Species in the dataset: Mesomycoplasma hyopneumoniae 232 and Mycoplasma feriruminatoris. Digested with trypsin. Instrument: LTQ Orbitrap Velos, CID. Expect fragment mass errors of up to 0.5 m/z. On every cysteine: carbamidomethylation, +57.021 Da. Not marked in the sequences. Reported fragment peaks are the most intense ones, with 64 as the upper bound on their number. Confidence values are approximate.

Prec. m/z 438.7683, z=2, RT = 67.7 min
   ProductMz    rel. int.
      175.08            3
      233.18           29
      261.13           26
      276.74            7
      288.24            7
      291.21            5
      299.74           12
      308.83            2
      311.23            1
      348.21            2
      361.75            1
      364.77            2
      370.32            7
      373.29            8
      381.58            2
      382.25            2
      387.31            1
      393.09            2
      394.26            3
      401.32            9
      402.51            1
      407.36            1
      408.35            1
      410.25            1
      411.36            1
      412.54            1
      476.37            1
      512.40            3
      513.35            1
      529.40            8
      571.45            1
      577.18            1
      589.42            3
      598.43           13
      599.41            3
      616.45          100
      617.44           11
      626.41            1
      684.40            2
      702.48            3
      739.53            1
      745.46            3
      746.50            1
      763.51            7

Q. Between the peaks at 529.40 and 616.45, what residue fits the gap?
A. The observed gap, 87.05, agrees with the residue mass of serine (S), 87.03.

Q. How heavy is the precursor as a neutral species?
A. 875.522 Da, obtained as 2 × (m/z − 1.00728).

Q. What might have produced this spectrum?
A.
  LFSQLIR | firm, 99%

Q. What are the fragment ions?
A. 616.45 (y5), 233.18 (a2), 261.13 (b2), 598.43 (y5-H2O), 299.74 (y5-H2O 2+), 617.44 (y5 iso1), 401.32 (y3), 373.29 (y6-H2O 2+), 529.40 (y4), 288.24 (y2), 763.51 (y6), 175.08 (y1), 745.46 (y6-H2O), 589.42 (b5), 702.48 (b6), 512.40 (y4-NH3), 382.25 (y6 2+), 348.21 (b3), 308.83 (y5 2+), 684.40 (b6-H2O), 402.51 (y3 iso1), 513.35 (y4-NH3 iso1)

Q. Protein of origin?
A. Oligopeptide transport system permease protein (oppF, Q600F7, Mesomycoplasma hyopneumoniae), residues 398 to 404.

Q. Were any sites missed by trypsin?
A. None present.

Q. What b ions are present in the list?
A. b2, b3, b5 and b6.